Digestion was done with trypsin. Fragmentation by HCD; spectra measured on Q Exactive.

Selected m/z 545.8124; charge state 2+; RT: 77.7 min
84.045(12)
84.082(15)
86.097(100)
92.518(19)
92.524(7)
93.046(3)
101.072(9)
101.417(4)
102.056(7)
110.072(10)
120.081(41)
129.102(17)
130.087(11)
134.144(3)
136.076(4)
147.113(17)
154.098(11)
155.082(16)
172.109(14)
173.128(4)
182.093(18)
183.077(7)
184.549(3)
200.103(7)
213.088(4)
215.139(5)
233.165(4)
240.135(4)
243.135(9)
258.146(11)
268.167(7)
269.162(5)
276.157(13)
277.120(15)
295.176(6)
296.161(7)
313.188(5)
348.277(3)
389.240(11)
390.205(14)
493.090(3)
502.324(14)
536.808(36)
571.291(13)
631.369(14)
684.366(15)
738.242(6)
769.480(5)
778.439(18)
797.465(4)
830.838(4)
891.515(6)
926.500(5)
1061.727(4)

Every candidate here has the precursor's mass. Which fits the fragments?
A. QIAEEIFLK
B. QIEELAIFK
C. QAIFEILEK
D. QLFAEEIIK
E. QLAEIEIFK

Result: C, QAIFEILEK.

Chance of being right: 99%
Assignments: 84.05 = imm. E-H2O, 84.08 = imm. K-NH3, 86.10 = imm. L/I, 101.07 = a1, 102.06 = imm. E, 120.08 = imm. F, 129.10 = y1-H2O, 130.09 = y1-NH3, 147.11 = y1, 172.11 = a2, 182.09 = b2-H2O, 183.08 = b2-NH3, 200.10 = b2, 215.14 = int. EI-CO, 243.14 = int. EI, 258.15 = y2-H2O, 276.16 = y2, 277.12 = int. FE, 295.18 = b3-H2O, 296.16 = b3-NH3, 313.19 = b3, 389.24 = y3, 390.21 = int. IFE, 502.32 = y4, 536.81 = prec-H2O 2+, 571.29 = b5-H2O, 631.37 = y5, 684.37 = b6-H2O, 778.44 = y6, 797.47 = b7-H2O, 891.52 = y7, 926.50 = b8-H2O